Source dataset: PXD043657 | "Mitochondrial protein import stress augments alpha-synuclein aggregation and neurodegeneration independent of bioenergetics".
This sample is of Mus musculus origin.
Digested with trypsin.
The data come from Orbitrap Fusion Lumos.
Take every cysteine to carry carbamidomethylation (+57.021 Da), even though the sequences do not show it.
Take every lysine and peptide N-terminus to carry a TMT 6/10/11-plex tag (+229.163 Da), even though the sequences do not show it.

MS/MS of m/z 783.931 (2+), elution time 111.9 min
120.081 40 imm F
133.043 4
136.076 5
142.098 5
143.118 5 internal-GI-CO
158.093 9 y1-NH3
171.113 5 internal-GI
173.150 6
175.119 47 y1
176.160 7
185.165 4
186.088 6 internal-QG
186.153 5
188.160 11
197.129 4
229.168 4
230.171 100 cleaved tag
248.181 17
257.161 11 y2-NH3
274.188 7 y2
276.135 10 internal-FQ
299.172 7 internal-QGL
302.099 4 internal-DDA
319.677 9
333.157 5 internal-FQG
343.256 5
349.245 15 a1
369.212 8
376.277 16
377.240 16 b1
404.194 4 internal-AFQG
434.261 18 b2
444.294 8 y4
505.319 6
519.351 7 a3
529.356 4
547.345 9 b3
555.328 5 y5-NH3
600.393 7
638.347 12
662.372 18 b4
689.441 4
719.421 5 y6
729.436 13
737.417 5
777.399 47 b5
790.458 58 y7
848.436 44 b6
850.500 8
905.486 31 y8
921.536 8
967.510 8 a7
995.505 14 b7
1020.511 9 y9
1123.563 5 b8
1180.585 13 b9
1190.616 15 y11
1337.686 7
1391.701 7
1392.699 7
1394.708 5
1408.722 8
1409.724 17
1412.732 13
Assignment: FGIDDAFQGLVR [99%]
Modified residues: only the fixed ones; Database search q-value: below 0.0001; Protein match: GTP-binding protein Rit2 (Rit2, P70425); Position in protein: 168-179; Observed mass: 1565.847 Da
Likely interfering peptide: GHVDVLAPTVQELAALEK [z=3] - 376.28 y1; 505.32 y2; 638.35 b4; 689.44 y4; 737.42 b5; 850.50 b6; 921.54 b7